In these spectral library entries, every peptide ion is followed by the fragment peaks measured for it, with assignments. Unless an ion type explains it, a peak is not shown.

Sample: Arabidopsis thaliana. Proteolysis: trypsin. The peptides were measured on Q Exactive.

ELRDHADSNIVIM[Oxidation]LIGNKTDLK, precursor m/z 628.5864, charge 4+
260.197 <29> "y2"
261.129 <4> "internal IM[Oxidation]"
326.165 <12> "b5(2+)"
410.192 <7> "b7-H2O(2+)"
419.197 <20> "b7(2+)"
453.707 <11> "b8-H2O(2+)"
462.713 <11> "b8(2+)"
476.272 <5> "y4"
510.731 <44> "b9-H2O(2+)"
514.258 <2> "b4"
519.735 <100> "b9(2+)"
567.270 <9> "b10-H2O(2+)"
576.277 <94> "b10(2+)"
617.296 <4> "b11-NH3(2+)"
625.810 <46> "b11(2+)"
651.321 <12> "b5"
682.350 <14> "b12(2+)"
718.411 <2> "y6"
755.873 <2> "b13(2+)"
775.432 <65> "y7"
837.390 <7> "b7"
888.519 <26> "y8"
1001.602 <15> "y9"
1038.457 <18> "b9"
1084.635 <5> "y10-CH4SO"
1151.554 <5> "b10"
1250.617 <5> "b11"
Confidence: 99%

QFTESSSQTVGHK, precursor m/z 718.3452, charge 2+
101.072 <9> "a1"
110.071 <100> "imm. H"
120.081 <17> "imm. F"
129.102 <22> "y1-H2O"
147.113 <25> "y1"
167.092 <15> "internal GH-CO"
195.087 <28> "internal GH"
248.140 <83> "a2"
276.134 <23> "b2"
284.169 <15> "y2"
341.192 <68> "y3"
359.172 <17> "b3-H2O"
360.152 <12> "b3-NH3"
541.310 <24> "y5"
709.339 <63> "precursor-H2O(2+)"
756.400 <30> "y7"
843.432 <17> "y8"
930.450 <66> "y9"
1160.552 <58> "y11"
Confidence: 99%

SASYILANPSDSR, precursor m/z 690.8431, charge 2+
131.081 <9> "a2"
136.076 <86> "imm. Y"
159.077 <27> "b2"
175.120 <28> "y1"
228.097 <26> "b3-H2O"
246.109 <10> "b3"
262.151 <58> "y2"
391.159 <27> "b4-H2O"
561.263 <55> "y5"
675.304 <37> "y6"
746.340 <71> "y7"
859.424 <100> "y8"
972.505 <32> "y9"
Confidence: 99%